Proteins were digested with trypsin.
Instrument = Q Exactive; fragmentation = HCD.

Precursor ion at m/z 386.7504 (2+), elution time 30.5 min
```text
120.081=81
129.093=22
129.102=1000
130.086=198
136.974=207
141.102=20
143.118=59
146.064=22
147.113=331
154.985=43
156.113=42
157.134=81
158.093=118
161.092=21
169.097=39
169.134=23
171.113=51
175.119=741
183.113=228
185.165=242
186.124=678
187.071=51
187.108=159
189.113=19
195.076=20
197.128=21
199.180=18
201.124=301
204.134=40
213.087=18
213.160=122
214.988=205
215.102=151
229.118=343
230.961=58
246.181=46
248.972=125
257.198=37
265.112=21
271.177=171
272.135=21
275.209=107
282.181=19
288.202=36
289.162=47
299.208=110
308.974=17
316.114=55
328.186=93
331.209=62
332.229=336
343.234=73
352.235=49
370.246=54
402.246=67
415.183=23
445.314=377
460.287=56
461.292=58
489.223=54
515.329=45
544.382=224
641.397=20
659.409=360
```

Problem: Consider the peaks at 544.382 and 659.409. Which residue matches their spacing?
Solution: Between the peaks lies a gap of 115.027, matching aspartate (D), for which the residue mass is 115.027.

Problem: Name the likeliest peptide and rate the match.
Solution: LDVLGKK
Confidence in the match: almost certain

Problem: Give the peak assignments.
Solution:
  129.102 y1-18
  445.314 y4
  659.409 y6
  229.118 b2
  332.229 y3
  147.113 y1
  201.124 a2
  544.382 y5
  130.086 y1-17
  299.208 int LGK
  275.209 y2
  328.186 b3
  257.198 y2-18
  641.397 y6-18

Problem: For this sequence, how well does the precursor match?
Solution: We calculate m/z 386.7500, so the error is +1.0 ppm.

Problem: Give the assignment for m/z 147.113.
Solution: m/z 147.113 is y1: the last residue (K), charge 1+.

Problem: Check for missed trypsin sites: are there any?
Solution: Missed after K6; count 1.

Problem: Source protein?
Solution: Lipoprotein, putative (TDE_1072, Q73NT0), residues 324 to 330.